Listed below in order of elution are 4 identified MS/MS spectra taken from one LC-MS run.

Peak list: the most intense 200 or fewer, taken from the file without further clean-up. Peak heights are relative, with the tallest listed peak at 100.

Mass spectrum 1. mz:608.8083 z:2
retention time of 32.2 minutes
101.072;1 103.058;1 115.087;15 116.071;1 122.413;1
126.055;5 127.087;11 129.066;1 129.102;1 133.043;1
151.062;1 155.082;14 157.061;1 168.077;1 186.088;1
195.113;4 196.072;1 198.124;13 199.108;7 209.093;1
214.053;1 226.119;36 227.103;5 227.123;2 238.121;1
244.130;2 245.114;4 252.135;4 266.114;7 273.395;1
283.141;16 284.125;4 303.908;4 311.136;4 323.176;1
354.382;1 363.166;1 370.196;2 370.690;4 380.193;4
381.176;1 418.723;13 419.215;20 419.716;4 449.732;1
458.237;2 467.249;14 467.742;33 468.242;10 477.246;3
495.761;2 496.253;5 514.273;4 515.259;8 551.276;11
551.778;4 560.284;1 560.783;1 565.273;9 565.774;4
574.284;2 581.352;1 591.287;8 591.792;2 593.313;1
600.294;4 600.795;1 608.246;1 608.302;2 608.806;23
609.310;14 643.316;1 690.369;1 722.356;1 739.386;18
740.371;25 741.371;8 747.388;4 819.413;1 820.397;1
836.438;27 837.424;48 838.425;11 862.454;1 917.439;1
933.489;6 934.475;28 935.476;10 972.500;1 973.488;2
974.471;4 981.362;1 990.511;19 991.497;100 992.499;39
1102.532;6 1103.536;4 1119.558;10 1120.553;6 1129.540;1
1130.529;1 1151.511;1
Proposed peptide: PQGPPPQGGRPQ[Deamidated]
Confidence: almost certain
Runners-up: none
Protein: Salivary acidic proline-rich phosphoprotein 1/2 (PRH1, P02810)
Explained peaks: Q immonium = 101.072; int GP-CO = 127.087; int GP = 155.082; int QG = 186.088; int PP = 195.113; a2 = 198.124; b2-NH3 = 209.093; b2 = 226.119; y2-H2O = 227.103; b2 13C = 227.123; y2 = 245.114; int GPP = 252.135; b3-NH3 = 266.114; b3 = 283.141; b4-NH3 = 363.166; y7²⁺ = 370.690; b4 = 380.193; y8²⁺ = 419.215; y8²⁺ 13C = 419.716; y4 = 458.237; y9²⁺ = 467.742; y9²⁺ 13C = 468.242; b5 = 477.246; y10²⁺ = 496.253; y5 = 515.259; y11²⁺ = 560.284; y11²⁺ 13C = 560.783; int PPQGGR = 593.313; p-NH3²⁺ = 600.294; p-NH3²⁺ 13C = 600.795; p²⁺ = 608.806; p²⁺ 13C = 609.310; y6 = 643.316; y7 = 740.371; y7 13C = 741.371; y8-NH3 = 820.397; y8 = 837.424; y8 13C = 838.425; y9 = 934.475; y9 13C = 935.476; b10 = 972.500; y10-NH3 = 974.471; y10 = 991.497; y10 13C = 992.499; y11-NH3 = 1102.532; y11-NH3 13C = 1103.536; y11 = 1119.558; y11 13C = 1120.553

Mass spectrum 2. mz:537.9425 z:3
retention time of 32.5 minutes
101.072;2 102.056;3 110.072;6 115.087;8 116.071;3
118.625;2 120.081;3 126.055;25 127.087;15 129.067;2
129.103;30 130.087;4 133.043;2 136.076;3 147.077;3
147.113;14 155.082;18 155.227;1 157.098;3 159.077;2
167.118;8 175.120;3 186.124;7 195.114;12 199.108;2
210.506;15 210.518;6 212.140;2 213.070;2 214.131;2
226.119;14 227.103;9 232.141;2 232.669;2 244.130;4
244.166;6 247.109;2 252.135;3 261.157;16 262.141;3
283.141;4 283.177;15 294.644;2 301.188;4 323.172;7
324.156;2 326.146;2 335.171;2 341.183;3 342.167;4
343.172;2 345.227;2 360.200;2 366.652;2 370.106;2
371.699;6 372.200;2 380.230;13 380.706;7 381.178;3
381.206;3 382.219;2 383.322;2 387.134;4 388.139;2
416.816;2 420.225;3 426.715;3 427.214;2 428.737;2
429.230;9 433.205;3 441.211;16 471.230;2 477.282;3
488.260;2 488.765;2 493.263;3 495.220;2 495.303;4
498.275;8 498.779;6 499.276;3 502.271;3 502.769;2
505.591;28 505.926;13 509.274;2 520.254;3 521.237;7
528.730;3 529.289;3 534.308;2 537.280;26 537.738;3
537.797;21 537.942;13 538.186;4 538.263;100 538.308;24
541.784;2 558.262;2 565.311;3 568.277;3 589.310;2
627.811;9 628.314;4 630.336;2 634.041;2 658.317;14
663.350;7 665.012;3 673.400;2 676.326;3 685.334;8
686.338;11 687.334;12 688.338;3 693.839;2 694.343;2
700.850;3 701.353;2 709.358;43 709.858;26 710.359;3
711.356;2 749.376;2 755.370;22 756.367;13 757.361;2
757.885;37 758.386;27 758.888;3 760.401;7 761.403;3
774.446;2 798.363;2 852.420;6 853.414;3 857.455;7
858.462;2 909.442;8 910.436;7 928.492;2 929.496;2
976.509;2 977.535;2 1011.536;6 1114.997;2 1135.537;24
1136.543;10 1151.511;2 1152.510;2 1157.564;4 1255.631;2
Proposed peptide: PPPGKPQ[Deamidated]GPPPQGDNK
Confidence: almost certain
Runners-up: none
Protein: Basic salivary proline-rich protein 2 (PRB2, P02812)
Explained peaks: Q immonium = 101.072; y1-H2O = 129.103; y1-NH3 = 130.087; y1 = 147.113; a2 = 167.118; b2 = 195.114; y2-NH3 = 244.130; int PPG = 252.135; y2 = 261.157; int PQG = 283.141; int PGK = 283.177; int PPQ = 323.172; b8-H2O²⁺ = 371.699; b8-H2O²⁺ 13C = 372.200; int PPGK = 380.230; b8²⁺ = 380.706; int PQ[Deamidated]GP = 381.178; b8²⁺ 13C = 381.206; b9-H2O²⁺ = 420.225; y8²⁺ = 426.715; y8²⁺ 13C = 427.214; b9²⁺ = 429.230; y4 = 433.205; b5 = 477.282; int PPQGD = 495.220; y15³⁺ = 505.591; y15³⁺ 13C = 505.926; int PGKPQ[Deamidated] = 509.274; p³⁺ = 537.942; y11²⁺ = 568.277; y6 = 658.317; y14-NH3²⁺ = 700.850; y14-NH3²⁺ 13C = 701.353; y14²⁺ = 709.358; y14²⁺ 13C = 709.858; y14²⁺ 13C2 = 710.359; y15-NH3²⁺ = 749.376; y7 = 755.370; y7 13C = 756.367; y15²⁺ = 757.885; y15²⁺ 13C = 758.386; y15²⁺ 13C2 = 758.888; b8 = 760.401; b8 13C = 761.403; y8 = 852.420; b9 = 857.455; b9 13C = 858.462; y9 = 909.442; y11 = 1135.537; y11 13C = 1136.543

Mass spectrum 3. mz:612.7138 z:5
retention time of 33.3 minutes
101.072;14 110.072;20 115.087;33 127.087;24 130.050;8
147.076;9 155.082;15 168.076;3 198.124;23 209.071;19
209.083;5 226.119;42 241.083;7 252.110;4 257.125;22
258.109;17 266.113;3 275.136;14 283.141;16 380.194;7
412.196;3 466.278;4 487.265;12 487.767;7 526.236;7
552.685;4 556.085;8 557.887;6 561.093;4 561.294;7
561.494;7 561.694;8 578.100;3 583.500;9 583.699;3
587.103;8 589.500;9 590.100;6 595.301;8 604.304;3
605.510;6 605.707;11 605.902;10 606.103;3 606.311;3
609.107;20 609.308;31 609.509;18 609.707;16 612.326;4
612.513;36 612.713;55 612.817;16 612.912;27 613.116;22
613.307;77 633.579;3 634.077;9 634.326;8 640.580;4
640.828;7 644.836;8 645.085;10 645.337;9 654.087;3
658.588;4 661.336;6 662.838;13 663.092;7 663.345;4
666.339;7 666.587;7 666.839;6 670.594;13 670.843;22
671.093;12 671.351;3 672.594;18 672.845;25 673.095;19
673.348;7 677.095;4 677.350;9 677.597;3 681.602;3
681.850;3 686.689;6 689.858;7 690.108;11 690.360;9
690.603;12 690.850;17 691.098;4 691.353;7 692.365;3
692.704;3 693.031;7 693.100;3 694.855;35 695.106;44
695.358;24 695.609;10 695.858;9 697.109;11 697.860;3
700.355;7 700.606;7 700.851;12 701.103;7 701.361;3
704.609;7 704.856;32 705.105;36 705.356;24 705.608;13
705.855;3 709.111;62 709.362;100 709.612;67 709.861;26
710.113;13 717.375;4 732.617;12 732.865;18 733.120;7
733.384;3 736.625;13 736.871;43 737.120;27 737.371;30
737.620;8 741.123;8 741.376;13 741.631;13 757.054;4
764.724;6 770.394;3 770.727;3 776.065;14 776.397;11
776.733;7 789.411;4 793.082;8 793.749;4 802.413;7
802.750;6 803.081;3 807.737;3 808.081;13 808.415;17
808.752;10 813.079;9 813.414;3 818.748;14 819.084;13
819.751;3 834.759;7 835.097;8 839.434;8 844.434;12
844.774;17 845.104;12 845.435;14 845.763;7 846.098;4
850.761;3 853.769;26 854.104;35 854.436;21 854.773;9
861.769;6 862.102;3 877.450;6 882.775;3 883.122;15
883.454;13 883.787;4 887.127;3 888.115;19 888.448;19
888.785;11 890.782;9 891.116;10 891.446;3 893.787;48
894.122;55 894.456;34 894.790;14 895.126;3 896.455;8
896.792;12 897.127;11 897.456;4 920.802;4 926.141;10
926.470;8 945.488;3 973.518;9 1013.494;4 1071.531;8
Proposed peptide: PQGPPQQGGHPRPPRGRPQGPPQQGGHQQ selected as M+1
Confidence: highly likely
Runners-up: none
Protein: Salivary acidic proline-rich phosphoprotein 1/2 (PRH1, P02810)
Explained peaks: Q immonium = 101.072; H immonium = 110.072; y1-NH3 = 130.050; y1 = 147.076; a2 = 198.124; b2 = 226.119; y2-H2O = 257.125; y2-NH3 = 258.109; b3-NH3 = 266.113; y2 = 275.136; b3 = 283.141; b4 = 380.194; y3 = 412.196; y5 = 526.236; y26⁵⁺ = 556.085; p-NH3⁵⁺ = 609.107; p-NH3⁵⁺ 13C = 609.308; p-NH3⁵⁺ 13C2 = 609.509; p-NH3⁵⁺ 13C3 = 609.707; p⁵⁺ = 612.513; p⁵⁺ 13C = 612.713; p⁵⁺ 13C2 = 612.912; p⁵⁺ 13C3 = 613.116; y19³⁺ = 692.365; y19³⁺ 13C = 692.704; y21³⁺ = 757.054; y22³⁺ = 776.065; y22³⁺ 13C = 776.397; y22³⁺ 13C2 = 776.733; b23³⁺ = 802.413; b23³⁺ 13C = 802.750; b23³⁺ 13C2 = 803.081; y23³⁺ = 818.748; y23³⁺ 13C = 819.084; b26³⁺ = 883.122; b26³⁺ 13C = 883.454; b26³⁺ 13C2 = 883.787; y25³⁺ = 893.787; y25³⁺ 13C = 894.122; y25³⁺ 13C2 = 894.456; y25³⁺ 13C3 = 894.790; y26³⁺ = 926.141; y26³⁺ 13C = 926.470

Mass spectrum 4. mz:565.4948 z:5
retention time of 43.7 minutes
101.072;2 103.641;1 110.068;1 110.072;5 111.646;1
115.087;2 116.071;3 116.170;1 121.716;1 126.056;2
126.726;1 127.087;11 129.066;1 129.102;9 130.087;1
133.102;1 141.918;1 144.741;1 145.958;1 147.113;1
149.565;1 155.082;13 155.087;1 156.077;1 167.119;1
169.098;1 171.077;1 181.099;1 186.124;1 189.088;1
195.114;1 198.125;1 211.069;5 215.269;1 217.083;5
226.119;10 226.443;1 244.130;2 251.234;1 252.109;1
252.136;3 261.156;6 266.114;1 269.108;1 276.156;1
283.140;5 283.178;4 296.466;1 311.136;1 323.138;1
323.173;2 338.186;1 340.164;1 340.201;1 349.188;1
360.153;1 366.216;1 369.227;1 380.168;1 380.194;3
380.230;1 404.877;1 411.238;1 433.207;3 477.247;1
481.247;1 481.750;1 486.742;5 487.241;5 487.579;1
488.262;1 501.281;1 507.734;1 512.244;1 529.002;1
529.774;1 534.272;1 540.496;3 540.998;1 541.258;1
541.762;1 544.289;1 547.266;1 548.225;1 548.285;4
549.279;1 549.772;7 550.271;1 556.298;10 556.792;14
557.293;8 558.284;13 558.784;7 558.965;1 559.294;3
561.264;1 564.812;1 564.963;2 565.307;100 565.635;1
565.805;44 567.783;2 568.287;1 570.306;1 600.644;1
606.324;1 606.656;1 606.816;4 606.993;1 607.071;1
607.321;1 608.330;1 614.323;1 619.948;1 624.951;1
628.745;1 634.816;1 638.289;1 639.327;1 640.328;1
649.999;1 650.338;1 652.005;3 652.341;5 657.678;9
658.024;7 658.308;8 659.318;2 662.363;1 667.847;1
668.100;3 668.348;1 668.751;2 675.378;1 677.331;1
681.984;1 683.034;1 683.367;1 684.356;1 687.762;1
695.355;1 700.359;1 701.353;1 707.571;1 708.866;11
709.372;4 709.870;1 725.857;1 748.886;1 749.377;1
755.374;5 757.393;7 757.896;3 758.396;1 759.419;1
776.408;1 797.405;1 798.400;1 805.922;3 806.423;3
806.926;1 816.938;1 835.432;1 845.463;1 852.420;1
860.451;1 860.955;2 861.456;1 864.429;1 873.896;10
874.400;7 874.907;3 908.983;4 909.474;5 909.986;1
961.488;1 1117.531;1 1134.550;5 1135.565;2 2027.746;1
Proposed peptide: GPPPQGGNKPQGPPPPGKPQGPPPQGDNK selected as M+1
Confidence: highly likely
Runners-up: none
Protein: Basic salivary proline-rich protein 2 (PRB2, P02812)
Explained peaks: Q immonium = 101.072; a2 = 127.087; y1-H2O = 129.102; y1-NH3 = 130.087; y1 = 147.113; b2 = 155.082; y2-NH3 = 244.130; b3 = 252.136; y2 = 261.156; int PQG = 283.140; int PGK = 283.178; int PPQ = 323.173; int PQGG = 340.164; int NKP = 340.201; b4 = 349.188; int PPQG = 380.194; int PPGK = 380.230; int KPQG = 411.238; y4 = 433.207; b5 = 477.247; b11²⁺ = 529.774; b6 = 534.272; b12-H2O²⁺ = 549.279; b12-NH3²⁺ = 549.772; b12-NH3²⁺ 13C = 550.271; b12²⁺ = 558.284; b12²⁺ 13C = 558.784; y5 = 561.264; int PGKPQG = 565.307; y11²⁺ = 567.783; y11²⁺ 13C = 568.287; b13²⁺ = 606.816; b13²⁺ 13C = 607.321; b21³⁺ = 657.678; b15-NH3²⁺ = 695.355; y14-NH3²⁺ = 700.359; y14²⁺ = 708.866; y14²⁺ 13C = 709.372; y14²⁺ 13C2 = 709.870; y15-NH3²⁺ = 748.886; y7 = 755.374; y15²⁺ = 757.393; y15²⁺ 13C = 757.896; y15²⁺ 13C2 = 758.396; y16²⁺ = 805.922; y16²⁺ 13C = 806.423; y16²⁺ 13C2 = 806.926; y8 = 852.420; y11-NH3 = 1117.531; y11 = 1134.550

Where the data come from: Sample organism: Homo sapiens. Sample details: material: stimulated saliva; extract: LysC and trypsin digest; method: nano-LC C18 reversed phase, Q Exactive HF, top12 DDA HCD. Fragmentation: HCD.